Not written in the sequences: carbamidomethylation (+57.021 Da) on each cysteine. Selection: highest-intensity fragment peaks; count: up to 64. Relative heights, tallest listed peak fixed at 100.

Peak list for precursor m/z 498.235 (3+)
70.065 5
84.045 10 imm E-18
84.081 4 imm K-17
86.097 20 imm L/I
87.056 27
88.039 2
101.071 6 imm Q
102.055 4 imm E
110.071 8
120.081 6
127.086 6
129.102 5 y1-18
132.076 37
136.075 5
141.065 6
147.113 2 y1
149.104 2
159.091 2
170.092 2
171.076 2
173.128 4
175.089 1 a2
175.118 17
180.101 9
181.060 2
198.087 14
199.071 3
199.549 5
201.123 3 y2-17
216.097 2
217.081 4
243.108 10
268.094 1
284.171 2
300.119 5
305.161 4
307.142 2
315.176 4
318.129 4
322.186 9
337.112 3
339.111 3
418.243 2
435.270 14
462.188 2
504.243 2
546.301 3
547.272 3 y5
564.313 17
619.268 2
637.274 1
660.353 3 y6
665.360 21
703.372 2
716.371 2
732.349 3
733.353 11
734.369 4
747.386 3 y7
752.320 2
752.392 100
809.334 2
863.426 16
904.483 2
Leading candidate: AMESQQASLEAEAK
Chance of being right: 0.90
Close rivals: none close
Matched intensity: 13%
Backbone bonds with an ion: 4 of 13
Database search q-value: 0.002
Measured neutral mass: 1491.683 Da

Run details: Organism(s): Schistosoma mansoni. The sample: material: esophageal fragment of adult worm; time: adult, 45 days after mouse infection. Proteins were subjected to digestion with trypsin. The mass spectrometer used for acquisition was Q Exactive HF.